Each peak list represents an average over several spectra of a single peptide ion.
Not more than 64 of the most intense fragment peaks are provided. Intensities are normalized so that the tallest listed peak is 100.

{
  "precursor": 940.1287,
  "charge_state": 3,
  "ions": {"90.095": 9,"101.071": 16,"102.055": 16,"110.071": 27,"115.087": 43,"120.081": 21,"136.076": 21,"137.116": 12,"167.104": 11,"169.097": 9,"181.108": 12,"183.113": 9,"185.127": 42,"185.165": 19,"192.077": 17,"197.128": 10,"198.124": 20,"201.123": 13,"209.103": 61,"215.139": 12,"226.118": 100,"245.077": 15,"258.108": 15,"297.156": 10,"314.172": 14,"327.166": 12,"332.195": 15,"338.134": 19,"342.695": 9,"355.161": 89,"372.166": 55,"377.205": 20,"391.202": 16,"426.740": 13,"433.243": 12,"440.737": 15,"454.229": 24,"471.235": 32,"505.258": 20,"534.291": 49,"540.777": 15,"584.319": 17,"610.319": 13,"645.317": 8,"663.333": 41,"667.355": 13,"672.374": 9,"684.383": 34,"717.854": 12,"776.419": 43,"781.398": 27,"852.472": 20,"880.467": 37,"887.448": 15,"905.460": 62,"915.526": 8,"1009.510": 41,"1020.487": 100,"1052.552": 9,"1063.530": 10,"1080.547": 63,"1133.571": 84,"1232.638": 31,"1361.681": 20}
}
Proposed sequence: AHYVLMNVEAPQEVIDELE(+57.02)TTFR(+57.02)
Match probability: 85%
Next best: AHYVLMNVEAPQEVIDE(+57.02)LETTFR(+57.02) [5%]
The site of the modification is ambiguous.
Modified residues: carbamidomethylation on E19 and carbamidomethylation on R23
Theoretical neutral mass: 2817.3643 Da
Intensity explained: 35%
Source protein: Small ribosomal subunit protein bS6 (rpsF, P02358)
Residues: 57-79
Species: Escherichia coli
Residues the ladder does not order: A1-H2, N7-D16, L18-R23
Explained peaks, taking the likeliest candidate: int PQE at 355.161, b16 2+ at 905.460, b2 at 209.103, b3 at 372.166, y7 at 1009.510, y6 at 880.467, b4 at 471.235, immonium H at 110.071, int PQEV at 454.229, immonium Y at 136.076, immonium F at 120.081, y7 2+ at 505.258, b5 at 584.319, immonium E at 102.055, immonium Q at 101.071, y6 2+ at 440.737, y9-H2O 2+ at 610.319, a2 at 181.108, int APQ at 297.156, y17 2+ at 1052.552

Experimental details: The sample originates from Escherichia coli. Fragmentation technique: HCD.